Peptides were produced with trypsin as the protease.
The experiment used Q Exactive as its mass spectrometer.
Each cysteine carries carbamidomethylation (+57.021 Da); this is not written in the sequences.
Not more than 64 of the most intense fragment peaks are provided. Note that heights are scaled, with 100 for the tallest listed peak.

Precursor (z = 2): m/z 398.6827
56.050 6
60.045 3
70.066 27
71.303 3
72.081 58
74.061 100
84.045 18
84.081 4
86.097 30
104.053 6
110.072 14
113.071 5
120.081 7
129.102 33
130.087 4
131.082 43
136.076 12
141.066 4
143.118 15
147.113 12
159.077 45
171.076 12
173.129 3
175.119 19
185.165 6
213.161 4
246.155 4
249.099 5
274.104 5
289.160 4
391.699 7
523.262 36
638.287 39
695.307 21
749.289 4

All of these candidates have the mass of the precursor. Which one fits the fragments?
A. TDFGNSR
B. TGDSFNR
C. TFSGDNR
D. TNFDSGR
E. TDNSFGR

The peptide is TGDSFNR (B). Looking at matched b and y ions, we get 2 for A, 7 for B, 3 for C, 2 for D and 2 for E.

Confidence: 98%
Marked peaks: S immonium = 60.045, a1 = 74.061, F immonium = 120.081, a2 = 131.082, b2-H2O = 141.066, b2 = 159.077, y1 = 175.119, b3 = 274.104, y2 = 289.160, y4 = 523.262, y5 = 638.287, y6 = 695.307